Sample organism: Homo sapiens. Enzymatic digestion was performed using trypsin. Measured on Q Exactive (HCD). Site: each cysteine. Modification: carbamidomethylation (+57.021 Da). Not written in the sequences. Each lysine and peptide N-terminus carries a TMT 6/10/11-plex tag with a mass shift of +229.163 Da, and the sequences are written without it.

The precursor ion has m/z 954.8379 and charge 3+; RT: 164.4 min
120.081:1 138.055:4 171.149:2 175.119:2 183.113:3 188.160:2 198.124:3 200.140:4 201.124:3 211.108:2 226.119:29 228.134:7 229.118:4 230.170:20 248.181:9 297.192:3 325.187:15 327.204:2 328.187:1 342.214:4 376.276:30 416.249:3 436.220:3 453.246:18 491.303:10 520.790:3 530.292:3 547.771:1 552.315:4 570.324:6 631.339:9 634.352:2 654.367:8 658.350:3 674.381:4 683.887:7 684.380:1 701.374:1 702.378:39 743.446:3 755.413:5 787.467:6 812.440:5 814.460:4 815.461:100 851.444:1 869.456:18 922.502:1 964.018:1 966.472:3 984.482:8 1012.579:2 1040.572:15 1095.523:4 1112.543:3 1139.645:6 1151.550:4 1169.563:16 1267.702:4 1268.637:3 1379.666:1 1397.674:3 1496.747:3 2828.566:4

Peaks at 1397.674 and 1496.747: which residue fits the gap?
The spacing comes out at 99.073. That corresponds to valine (V), residue mass 99.068.

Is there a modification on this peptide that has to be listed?
No modifications to list.

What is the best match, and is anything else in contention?
WNTALPQVQVVEVGQDGGTYDK 99%

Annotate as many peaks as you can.
376.276 y(1), 491.303 y(2), 654.367 y(3), 755.413 y(4), 812.440 y(5), 869.456 y(6), 984.482 y(7), 1112.543 y(8), 1169.563 y(9), 1268.637 y(10), 1397.674 y(11), 1496.747 y(12), 416.249 b(1), 530.292 b(2), 631.339 b(3), 702.378 b(4), 815.461 b(5), 1040.572 b(7), 1139.645 b(8), 1267.702 b(9), 851.444 y(6)-18, 966.472 y(7)-18, 1095.523 y(8)-17, 547.771 y(8)-18^2+, 1151.550 y(9)-18, 1379.666 y(11)-18, 674.381 a(4), 787.467 a(5), 1012.579 a(7), 198.124 internal-PQ-28, 200.140 internal-QV-28, 201.124 internal-VE-28, 211.108 internal-VE-18, 226.119 internal-PQ, 228.134 internal-QV, 229.118 internal-VE, 325.187 internal-PQV, 327.204 internal-VQV, 328.187 internal-VVE, 453.246 internal-PQVQ, 552.315 internal-PQVQV, 230.170 whole tag

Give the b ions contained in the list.
b1, b2, b3, b4, b5, b7, b8 and b9.

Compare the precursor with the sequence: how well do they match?
m/z calculated: 954.8394. Resulting error: -1.6 ppm.

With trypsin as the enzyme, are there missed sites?
No.